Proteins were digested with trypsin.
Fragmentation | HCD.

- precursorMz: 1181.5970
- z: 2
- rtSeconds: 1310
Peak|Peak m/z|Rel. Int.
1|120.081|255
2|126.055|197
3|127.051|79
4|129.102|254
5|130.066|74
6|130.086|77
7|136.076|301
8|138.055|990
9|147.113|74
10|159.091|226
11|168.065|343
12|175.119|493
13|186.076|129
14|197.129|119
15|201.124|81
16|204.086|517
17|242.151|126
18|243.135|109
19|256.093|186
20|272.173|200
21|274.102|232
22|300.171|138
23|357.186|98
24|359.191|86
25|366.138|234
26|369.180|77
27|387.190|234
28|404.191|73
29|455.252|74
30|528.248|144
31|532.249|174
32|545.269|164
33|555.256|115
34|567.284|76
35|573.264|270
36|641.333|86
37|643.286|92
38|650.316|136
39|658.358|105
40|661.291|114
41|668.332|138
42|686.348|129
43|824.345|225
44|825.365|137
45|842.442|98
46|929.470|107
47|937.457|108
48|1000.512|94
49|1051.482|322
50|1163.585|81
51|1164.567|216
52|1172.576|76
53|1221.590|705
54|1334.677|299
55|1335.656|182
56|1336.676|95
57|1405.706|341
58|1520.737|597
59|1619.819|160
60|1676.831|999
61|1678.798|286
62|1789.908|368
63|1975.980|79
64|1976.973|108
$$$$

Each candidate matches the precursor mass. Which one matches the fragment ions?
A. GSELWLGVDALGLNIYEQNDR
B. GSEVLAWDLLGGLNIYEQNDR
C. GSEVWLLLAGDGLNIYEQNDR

A, which is GSELWLGVDALGLNIYEQNDR. Compare the matched b and y ions: 20 for A, 10 for B and 9 for C.

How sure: highly likely
Assigned peaks: y15 = 1676.831; y10 = 1221.590; y13 = 1520.737; y1 = 175.119; y16 = 1789.908; y12 = 1405.706; y8 = 1051.482; Y immonium = 136.076; y11 = 1334.677; b5 = 573.264; b4 = 387.190; b3 = 274.102; W immonium = 159.091; y6 = 824.345; y9 = 1164.567; b3-H2O = 256.093; y4 = 532.249; a5 = 545.269; y14 = 1619.819; LW internal = 300.171; b6-H2O = 668.332; b6 = 686.348; ALG internal = 242.151; b5-H2O = 555.256; y5 = 661.291; EL internal = 243.135; y17 isotope = 1976.973; a6 = 658.358; b8 = 842.442; y5-H2O = 643.286; a4 = 359.191; y17 = 1975.980; b2-H2O = 127.051; b4-H2O = 369.180; parent-H2O++ = 1172.576; y3 = 404.191